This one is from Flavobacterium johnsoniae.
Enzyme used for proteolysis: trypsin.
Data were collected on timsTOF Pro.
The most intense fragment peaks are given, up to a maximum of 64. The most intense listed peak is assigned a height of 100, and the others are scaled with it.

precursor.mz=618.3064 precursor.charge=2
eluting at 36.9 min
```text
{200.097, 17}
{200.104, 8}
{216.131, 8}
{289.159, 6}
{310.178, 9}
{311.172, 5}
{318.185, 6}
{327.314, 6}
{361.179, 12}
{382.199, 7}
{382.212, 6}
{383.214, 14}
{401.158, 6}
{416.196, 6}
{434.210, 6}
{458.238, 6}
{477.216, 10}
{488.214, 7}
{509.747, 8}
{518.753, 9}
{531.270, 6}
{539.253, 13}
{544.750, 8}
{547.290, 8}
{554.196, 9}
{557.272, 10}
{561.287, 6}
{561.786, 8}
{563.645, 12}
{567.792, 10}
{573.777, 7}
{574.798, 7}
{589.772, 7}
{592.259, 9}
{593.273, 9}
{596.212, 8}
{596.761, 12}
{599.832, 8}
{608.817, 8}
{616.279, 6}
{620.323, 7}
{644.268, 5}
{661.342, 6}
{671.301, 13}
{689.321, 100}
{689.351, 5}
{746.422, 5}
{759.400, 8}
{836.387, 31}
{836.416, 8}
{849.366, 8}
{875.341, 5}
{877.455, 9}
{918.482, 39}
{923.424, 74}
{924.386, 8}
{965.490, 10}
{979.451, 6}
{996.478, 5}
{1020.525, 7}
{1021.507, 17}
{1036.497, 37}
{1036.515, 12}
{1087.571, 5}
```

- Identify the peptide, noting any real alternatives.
  AQISFPSSEGGR
Match probability: 99%
Other contenders: n/a

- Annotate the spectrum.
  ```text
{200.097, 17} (unassigned)
{200.104, 8} (b2)
{216.131, 8} (unassigned)
{289.159, 6} (y3)
{310.178, 9} (unassigned)
{311.172, 5} (unassigned)
{318.185, 6} (unassigned)
{327.314, 6} (unassigned)
{361.179, 12} (unassigned)
{382.199, 7} (unassigned)
{382.212, 6} (b4-H2O)
{383.214, 14} (unassigned)
{401.158, 6} (unassigned)
{416.196, 6} (unassigned)
{434.210, 6} (unassigned)
{458.238, 6} (unassigned)
{477.216, 10} (unassigned)
{488.214, 7} (y5-NH3)
{509.747, 8} (y10-H2O++)
{518.753, 9} (y10++)
{531.270, 6} (unassigned)
{539.253, 13} (unassigned)
{544.750, 8} (unassigned)
{547.290, 8} (b5)
{554.196, 9} (unassigned)
{557.272, 10} (unassigned)
{561.287, 6} (unassigned)
{561.786, 8} (unassigned)
{563.645, 12} (unassigned)
{567.792, 10} (unassigned)
{573.777, 7} (y11-H2O++)
{574.798, 7} (unassigned)
{589.772, 7} (unassigned)
{592.259, 9} (y6)
{593.273, 9} (unassigned)
{596.212, 8} (unassigned)
{596.761, 12} (unassigned)
{599.832, 8} (unassigned)
{608.817, 8} (unassigned)
{616.279, 6} (unassigned)
{620.323, 7} (unassigned)
{644.268, 5} (unassigned)
{661.342, 6} (unassigned)
{671.301, 13} (y7-H2O)
{689.321, 100} (y7)
{689.351, 5} (unassigned)
{746.422, 5} (unassigned)
{759.400, 8} (unassigned)
{836.387, 31} (y8)
{836.416, 8} (unassigned)
{849.366, 8} (unassigned)
{875.341, 5} (unassigned)
{877.455, 9} (unassigned)
{918.482, 39} (unassigned)
{923.424, 74} (y9)
{924.386, 8} (unassigned)
{965.490, 10} (unassigned)
{979.451, 6} (unassigned)
{996.478, 5} (unassigned)
{1020.525, 7} (unassigned)
{1021.507, 17} (unassigned)
{1036.497, 37} (y10)
{1036.515, 12} (unassigned)
{1087.571, 5} (unassigned)
```